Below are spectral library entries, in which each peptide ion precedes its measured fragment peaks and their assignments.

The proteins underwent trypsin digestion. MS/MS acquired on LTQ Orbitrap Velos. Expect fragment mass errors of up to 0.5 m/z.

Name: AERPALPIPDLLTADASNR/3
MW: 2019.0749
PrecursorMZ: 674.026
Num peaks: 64
368.35 13
376.21 20 y3+
383.24 9
424.66 10
447.27 13 y4+
481.43 10
482.29 11
484.35 15
485.46 33
522.17 9
559.43 10
562.30 55 y5+
563.34 11 y5+ iso1
577.94 47
585.45 9
587.02 100 y11++
587.91 21
629.60 13
630.48 12
631.52 10
633.39 45 y6+
634.54 14 y6+ iso1
638.42 18 b6+
643.29 13 y12++
644.08 86 b12++
647.23 11
648.11 9
651.11 9
652.80 19
654.64 8
655.54 27
656.49 28
657.45 11
658.56 17
659.54 13
661.24 40
662.30 50
663.72 18
664.51 26
665.41 10
694.59 61 b13++
716.44 10
717.47 9
721.09 32 b14-H2O++
730.10 67 b14++
731.25 11
734.35 51 y7+
735.39 13
751.46 10
782.07 23
787.58 27 b15++
822.82 29
823.56 25
829.53 9
831.45 9 b8-NH3+
838.73 20
847.42 17 y8+
848.48 72 b8+
849.47 25 b8+ iso1
864.45 24
865.49 12
866.68 36 b17++
963.49 14
1172.54 9 y11+
Confidence: very strong, 99%